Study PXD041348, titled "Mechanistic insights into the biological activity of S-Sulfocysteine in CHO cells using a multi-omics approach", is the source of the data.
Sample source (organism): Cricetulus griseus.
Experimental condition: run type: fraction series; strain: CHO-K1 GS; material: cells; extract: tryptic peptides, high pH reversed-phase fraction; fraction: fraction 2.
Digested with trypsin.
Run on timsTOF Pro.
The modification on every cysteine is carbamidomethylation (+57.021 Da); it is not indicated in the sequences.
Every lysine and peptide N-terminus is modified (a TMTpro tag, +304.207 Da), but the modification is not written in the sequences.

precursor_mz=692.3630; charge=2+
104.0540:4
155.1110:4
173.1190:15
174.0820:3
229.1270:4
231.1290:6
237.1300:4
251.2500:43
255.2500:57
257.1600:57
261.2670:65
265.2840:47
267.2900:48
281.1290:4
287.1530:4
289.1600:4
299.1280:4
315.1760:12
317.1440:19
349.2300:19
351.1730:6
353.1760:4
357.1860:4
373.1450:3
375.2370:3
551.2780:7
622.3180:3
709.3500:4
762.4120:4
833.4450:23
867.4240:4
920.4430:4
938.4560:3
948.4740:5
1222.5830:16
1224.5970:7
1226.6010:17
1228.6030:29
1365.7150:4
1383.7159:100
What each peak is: y3 375.2370, y8 762.4120, y9 833.4450, y10 948.4740, b2 551.2780, b3 622.3180, b4 709.3500, b6 867.4240, b7 938.4560, y2-NH3 257.1600, b7-H2O 920.4430, precursor 1383.7159, M immonium 104.0540
Suggested sequence: MDASASAATVR
Certainty: confident
Monoisotopic mass: 1382.7149 Da
Intensity explained: 33%
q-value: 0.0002
Measured neutral mass: 1382.711 Da
Residues whose order the peaks leave open: A5-S6, T9-R11